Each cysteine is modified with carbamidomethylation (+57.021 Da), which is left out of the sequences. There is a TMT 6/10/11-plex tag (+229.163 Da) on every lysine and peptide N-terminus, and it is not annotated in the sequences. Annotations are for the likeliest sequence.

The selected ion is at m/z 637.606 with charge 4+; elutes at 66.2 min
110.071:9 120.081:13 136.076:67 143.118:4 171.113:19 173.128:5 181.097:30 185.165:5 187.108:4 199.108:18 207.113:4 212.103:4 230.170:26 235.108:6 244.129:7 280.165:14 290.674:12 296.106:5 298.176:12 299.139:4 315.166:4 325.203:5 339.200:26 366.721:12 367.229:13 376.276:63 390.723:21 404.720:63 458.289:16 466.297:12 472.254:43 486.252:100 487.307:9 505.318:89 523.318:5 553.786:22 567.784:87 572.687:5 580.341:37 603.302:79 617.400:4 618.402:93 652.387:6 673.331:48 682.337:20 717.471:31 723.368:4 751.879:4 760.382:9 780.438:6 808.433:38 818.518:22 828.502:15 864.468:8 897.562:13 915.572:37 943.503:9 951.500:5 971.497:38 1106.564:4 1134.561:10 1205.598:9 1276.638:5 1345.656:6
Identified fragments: 376.276 = y1+ +K; 505.318 = y2+ +E; 618.402 = y3+ +L; 717.471 = y4+ +V; 818.518 = y5+ +T; 915.572 = y6+ +P; 458.289 = y6++; 367.229 = b1+ +H; 466.297 = b2+ +V; 523.318 = b3+ +G; 580.341 = b4+ +G; 290.674 = b4++; 339.200 = b5++ +P; 808.433 = b6+ +M; 404.720 = b6++; 971.497 = b7+ +Y; 486.252 = b7++; 1134.561 = b8+ +Y; 567.784 = b8++; 1205.598 = b9+ +A; 603.302 = b9++; 1276.638 = b10+ +A; 682.337 = b11++ +S; 760.382 = b13++ +VG; 487.307 = y2-H2O+; 897.562 = y6-H2O+; 1345.656 = b11-H2O+; 673.331 = b11-H2O++; 780.438 = a6+; 943.503 = a7+; 1106.564 = a8+; 143.118 = int GL-CO; 171.113 = int GL; 181.097 = int PT-H2O; 187.108 = int SV; 199.108 = int PT; 207.113 = int YA-CO; 212.103 = int GGP; 235.108 = int YA; 244.129 = int SVG; 280.165 = int PTV-H2O; 298.176 = int PTV; 315.166 = int ASVG; 110.071 = Imm-H; 136.076 = Imm-Y; 230.170 = cleaved tag
ID: HVGGPMYYAASVGLPTVLEK
Conf.: 0.99
Elemental formula: C112[13C]8H189N25[15N]2O31S | Intensity explained: 87% | Species: Mus musculus | Residues whose order the peaks leave open: V12-G13

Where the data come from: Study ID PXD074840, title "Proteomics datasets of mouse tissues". The sample comes from Mus musculus. Sample details: strain: C57BL/6N; sex: male and female mixed in TMT set. The enzyme used for digestion was trypsin. Instrument: Orbitrap Exploris 240 (fragmentation by HCD).